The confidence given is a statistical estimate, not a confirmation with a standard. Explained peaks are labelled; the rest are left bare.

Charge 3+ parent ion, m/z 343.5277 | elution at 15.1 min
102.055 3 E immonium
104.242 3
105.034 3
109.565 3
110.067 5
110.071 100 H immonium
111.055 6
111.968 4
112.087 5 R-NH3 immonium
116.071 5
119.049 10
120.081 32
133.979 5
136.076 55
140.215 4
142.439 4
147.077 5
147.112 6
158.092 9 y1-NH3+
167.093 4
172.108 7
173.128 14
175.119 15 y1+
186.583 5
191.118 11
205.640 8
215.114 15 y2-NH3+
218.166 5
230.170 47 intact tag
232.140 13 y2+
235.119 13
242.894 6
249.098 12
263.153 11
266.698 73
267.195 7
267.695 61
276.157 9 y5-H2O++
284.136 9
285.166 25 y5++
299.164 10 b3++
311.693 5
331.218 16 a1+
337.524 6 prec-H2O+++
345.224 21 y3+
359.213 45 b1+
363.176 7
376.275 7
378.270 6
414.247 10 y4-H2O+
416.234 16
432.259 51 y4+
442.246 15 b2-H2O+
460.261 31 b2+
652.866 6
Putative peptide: (tmt)-ETHSIGR (0.99)
Formula: C40[13C]4H74N13[15N]O14 | Bond coverage: 6 of 6 | From protein: Chromosome 11 open reading frame 54 (CD1H11orf54, A0ABI7XIT2) | Position in protein: 291-297 | Protein's organism: Felis catus | Precursor neutral mass: 1027.561 Da | Residues whose order the peaks leave open: none

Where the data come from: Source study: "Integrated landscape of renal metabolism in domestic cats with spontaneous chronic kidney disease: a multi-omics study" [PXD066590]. Taxonomy: Felis catus. Sample details: material: kidney medulla. Protease for the digest: trypsin. The mass spectrometer was Orbitrap Fusion Lumos.